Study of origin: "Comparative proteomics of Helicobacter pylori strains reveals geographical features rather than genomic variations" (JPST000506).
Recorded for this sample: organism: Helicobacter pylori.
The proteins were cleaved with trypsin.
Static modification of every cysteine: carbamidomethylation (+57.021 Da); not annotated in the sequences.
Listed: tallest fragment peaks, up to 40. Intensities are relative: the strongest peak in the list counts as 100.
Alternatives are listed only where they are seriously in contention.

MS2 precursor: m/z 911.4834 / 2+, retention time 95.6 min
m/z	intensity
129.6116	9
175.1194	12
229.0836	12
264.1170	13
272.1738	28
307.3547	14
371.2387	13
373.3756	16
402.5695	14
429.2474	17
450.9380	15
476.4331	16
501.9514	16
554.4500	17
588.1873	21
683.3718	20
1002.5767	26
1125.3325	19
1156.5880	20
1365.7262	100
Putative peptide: SAGAGIPEHLHMHLVPR
Certainty: 90%
Modified residues: none; Elemental formula: C80H128N26O21S; Bond coverage: 5 of 16; From protein: AP-4-A phosphorylase (HPATCC43504_00940, A0AAD1G3W8); Order not fixed by the main ion series: S1-I6, P7-H9, L10-L14
Peak annotations: 175.1194 [y1+], 272.1738 [y2+], 371.2387 [y3+], 1002.5767 [y8+], 1365.7262 [y11+], 683.3718 [y11++]